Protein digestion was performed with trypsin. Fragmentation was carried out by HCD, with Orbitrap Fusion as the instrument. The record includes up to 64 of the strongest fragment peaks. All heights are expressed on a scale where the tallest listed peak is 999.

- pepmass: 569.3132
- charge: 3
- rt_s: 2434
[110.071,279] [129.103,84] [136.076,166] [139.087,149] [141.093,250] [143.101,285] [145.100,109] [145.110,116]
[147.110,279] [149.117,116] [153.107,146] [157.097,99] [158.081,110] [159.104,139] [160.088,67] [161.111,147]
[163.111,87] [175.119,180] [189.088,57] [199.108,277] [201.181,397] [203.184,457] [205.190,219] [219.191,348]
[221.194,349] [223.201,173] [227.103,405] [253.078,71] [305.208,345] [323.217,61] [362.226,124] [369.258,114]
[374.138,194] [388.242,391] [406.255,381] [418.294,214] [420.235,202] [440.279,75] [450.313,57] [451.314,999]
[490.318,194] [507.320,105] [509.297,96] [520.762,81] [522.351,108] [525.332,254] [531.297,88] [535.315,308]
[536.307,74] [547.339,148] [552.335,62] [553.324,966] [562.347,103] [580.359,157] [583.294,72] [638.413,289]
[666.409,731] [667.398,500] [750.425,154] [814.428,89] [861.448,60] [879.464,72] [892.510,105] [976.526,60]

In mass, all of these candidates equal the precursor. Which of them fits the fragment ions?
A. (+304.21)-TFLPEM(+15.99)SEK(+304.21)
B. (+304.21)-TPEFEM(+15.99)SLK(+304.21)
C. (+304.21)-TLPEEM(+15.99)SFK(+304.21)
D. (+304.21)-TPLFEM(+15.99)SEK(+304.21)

A

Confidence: 99%
Annotated peaks:
m/z 374.138: internal-PEM(+15.99)
m/z 406.255: b(1)
m/z 451.314: y(1)
m/z 520.762: y(6)^2+
m/z 525.332: a(2)
m/z 535.315: b(2)-18
m/z 553.324: b(2)
m/z 562.347: y(2)-18
m/z 580.359: y(2)
m/z 638.413: a(3)
m/z 666.409: b(3)
m/z 667.398: y(3)
m/z 750.425: y(4)-64
m/z 814.428: y(4)
m/z 879.464: y(5)-64
m/z 892.510: b(5)
m/z 976.526: y(6)-64